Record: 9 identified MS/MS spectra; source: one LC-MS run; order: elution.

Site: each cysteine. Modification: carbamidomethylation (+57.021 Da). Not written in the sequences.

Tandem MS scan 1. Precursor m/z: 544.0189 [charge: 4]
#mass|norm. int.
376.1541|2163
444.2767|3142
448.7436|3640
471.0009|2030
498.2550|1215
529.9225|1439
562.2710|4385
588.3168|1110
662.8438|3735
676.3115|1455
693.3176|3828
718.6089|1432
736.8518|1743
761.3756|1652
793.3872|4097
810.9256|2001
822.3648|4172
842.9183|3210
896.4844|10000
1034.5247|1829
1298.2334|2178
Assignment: DLM[Oxidation]IVNM[Oxidation]GPHHPSMHGVLR (0.90)
PTMs: oxidation on M3 and oxidation on M7
Calculated monoisotopic mass: 2172.0391 Da
Precursor mass error: +3.4 ppm
Matched intensity: 53%
Taxon: Arabidopsis thaliana
Residues whose order the peaks leave open: D1-M3, N6-M7, G8-H11, P12-R19
Fragment assignments:
896.4844,y8
562.2710,y15^3+
793.3872,y14^2+
662.8438,y12^2+
448.7436,y8^2+
842.9183,y15^2+
376.1541,b3
588.3168,b5

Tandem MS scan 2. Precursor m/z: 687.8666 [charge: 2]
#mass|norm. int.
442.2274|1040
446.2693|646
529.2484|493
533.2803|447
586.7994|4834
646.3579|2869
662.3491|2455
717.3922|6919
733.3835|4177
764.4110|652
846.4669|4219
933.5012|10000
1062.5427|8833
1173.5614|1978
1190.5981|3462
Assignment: ALQESLASELASR (0.99)
PTMs: none
Calculated monoisotopic mass: 1373.7151 Da
Precursor mass error: +2.6 ppm
Matched intensity: 79%
Residues whose order the peaks leave open: A1-L2, S8-E9, L10-R13
Fragment assignments:
933.5012,y9
1062.5427,y10
586.7994,y11-H2O^2+
846.4669,y8
733.3835,y7
1190.5981,y11
662.3491,y6
1173.5614,y11-NH3
442.2274,b4
446.2693,y4

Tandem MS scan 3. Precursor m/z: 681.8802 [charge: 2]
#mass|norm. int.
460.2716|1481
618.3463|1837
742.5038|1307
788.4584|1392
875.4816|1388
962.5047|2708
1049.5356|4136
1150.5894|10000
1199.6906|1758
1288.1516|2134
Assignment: VITSSSGISAAELK (0.99)
PTMs: none
Calculated monoisotopic mass: 1361.7402 Da
Precursor mass error: +4.1 ppm
Matched intensity: 82%
Residues whose order the peaks leave open: V1-I2, G7-I8, S9-A10, A11-K14
Fragment assignments:
1150.5894,y12
1049.5356,y11
962.5047,y10
618.3463,y6
460.2716,y4
788.4584,y8
875.4816,y9

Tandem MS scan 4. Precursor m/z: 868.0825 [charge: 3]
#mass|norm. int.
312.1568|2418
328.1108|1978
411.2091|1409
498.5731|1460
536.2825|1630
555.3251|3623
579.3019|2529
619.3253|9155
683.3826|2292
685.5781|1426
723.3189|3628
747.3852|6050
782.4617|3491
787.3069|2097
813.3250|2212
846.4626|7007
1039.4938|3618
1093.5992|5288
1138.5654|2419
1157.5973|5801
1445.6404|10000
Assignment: AQEEM[Oxidation]AHLLYGADPDVVQPM[Oxidation]TVR (0.90)
PTMs: oxidation on M5 and oxidation on M20
Calculated monoisotopic mass: 2601.2203 Da
Precursor mass error: +2.1 ppm
Matched intensity: 80%
Residues whose order the peaks leave open: A1-H7, Y10-D13, P14-V16, P19-R23
Fragment assignments:
1445.6404,b13
619.3253,y5
846.4626,y7
747.3852,y6
1157.5973,y10
1093.5992,y10-CH4SO
723.3189,b13^2+
555.3251,y5-CH4SO
1039.4938,b9
579.3019,y10^2+
312.1568,int. PDV
683.3826,y6-CH4SO
813.3250,b7

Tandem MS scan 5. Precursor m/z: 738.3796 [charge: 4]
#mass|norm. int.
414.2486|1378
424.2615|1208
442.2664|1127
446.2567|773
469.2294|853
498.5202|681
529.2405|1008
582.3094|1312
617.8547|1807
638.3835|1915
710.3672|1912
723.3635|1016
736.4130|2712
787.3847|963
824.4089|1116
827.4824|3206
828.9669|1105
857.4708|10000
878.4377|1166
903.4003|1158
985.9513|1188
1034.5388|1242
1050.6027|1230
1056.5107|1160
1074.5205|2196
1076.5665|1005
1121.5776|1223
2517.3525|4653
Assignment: LM[Oxidation]HALQYNSYGGGAAGLEHVQVPVPTPK (0.90)
PTMs: oxidation on M2
Calculated monoisotopic mass: 2949.4807 Da
Precursor mass error: +2.9 ppm
Matched intensity: 53%
Residues whose order the peaks leave open: L1-A4, Y7-S9, G12-A14, A15-V22, P23-V24, P25-K28
Fragment assignments:
857.4708,y18^2+
736.4130,y14^2+
1074.5205,b9
638.3835,y6
710.3672,b6
582.3094,b5
424.2615,y4-H2O
1056.5107,b9-H2O
442.2664,y4
828.9669,y17^2+
529.2405,b9-NH3^2+
469.2294,b4

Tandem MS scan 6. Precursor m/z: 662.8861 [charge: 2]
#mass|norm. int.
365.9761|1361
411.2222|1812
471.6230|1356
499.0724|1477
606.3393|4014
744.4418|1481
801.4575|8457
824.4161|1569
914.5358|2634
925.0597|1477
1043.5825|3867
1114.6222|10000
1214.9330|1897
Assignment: IPAELGTLQNLR (0.99)
PTMs: none
Calculated monoisotopic mass: 1323.7510 Da
Precursor mass error: +5.0 ppm
Matched intensity: 78%
Residues whose order the peaks leave open: T7-R12
Fragment assignments:
1114.6222,y10
801.4575,y7
606.3393,y11^2+
1043.5825,y9
914.5358,y8
411.2222,b4
744.4418,y6

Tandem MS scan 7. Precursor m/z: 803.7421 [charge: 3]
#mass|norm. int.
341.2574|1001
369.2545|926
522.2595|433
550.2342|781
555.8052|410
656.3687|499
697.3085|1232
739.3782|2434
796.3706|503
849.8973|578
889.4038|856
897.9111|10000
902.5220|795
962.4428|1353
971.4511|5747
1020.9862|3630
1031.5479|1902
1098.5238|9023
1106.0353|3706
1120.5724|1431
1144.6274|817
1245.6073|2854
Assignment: VVGIVFPGGSNHFPFDYVNSTR (0.90)
PTMs: none
Calculated monoisotopic mass: 2408.1913 Da
Precursor mass error: +5.4 ppm
Matched intensity: 82%
Residues whose order the peaks leave open: G3-I4, P7-H12, P14-D16, Y17-R22
Fragment assignments:
897.9111,y16^2+
1098.5238,y9
971.4511,y17^2+
1106.0353,y20^2+
1020.9862,y18^2+
1245.6073,y10
739.3782,y6
962.4428,y17-H2O^2+
341.2574,a4
369.2545,b4
889.4038,y16-NH3^2+

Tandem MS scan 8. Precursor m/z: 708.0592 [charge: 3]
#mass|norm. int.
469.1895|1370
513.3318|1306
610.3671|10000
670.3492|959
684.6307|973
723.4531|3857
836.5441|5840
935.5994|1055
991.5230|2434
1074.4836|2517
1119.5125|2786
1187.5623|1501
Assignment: QLEDALTGMDLVIIPAGIPR (0.90)
PTMs: none
Calculated monoisotopic mass: 2121.1504 Da
Precursor mass error: +2.5 ppm
Matched intensity: 78%
Residues whose order the peaks leave open: Q1-L6, T7-D10, P15-R20
Fragment assignments:
610.3671,y6
836.5441,y8
723.4531,y7
1074.4836,b10
1187.5623,b11
469.1895,b4-NH3
935.5994,y9
670.3492,b6

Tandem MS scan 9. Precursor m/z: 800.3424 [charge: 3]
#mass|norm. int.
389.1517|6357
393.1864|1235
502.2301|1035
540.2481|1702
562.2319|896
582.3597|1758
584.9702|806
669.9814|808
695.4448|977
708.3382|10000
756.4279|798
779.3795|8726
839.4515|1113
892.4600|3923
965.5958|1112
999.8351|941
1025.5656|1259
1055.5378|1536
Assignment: [Gln->pyro-Glu]-QYNLDNM[Oxidation]M[Oxidation]DGFYIAPAFMDK (0.90)
PTMs: cyclisation to pyroglutamate on the N-terminus, oxidation on M7 and oxidation on M8
Calculated monoisotopic mass: 2397.9956 Da
Precursor mass error: +4.1 ppm
Matched intensity: 79%
Residues whose order the peaks leave open: Q1-N3, D5-F11, P15-A16, M18-K20
Fragment assignments:
708.3382,y6
779.3795,y7
389.1517,b3
892.4600,y8
540.2481,y4
1055.5378,y9
393.1864,y3
502.2301,b4
562.2319,int. PAFMD

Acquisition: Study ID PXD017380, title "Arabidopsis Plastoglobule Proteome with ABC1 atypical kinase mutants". The sample comes from Arabidopsis thaliana. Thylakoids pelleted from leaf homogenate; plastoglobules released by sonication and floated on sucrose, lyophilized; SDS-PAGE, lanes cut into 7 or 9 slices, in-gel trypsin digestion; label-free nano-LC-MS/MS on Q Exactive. Conditions of this sample: strain: Col-0; time: 2.5 weeks growth; medium: soil, 16 hour photoperiod. Proteolytic enzyme: trypsin. Spectra were acquired on Q Exactive.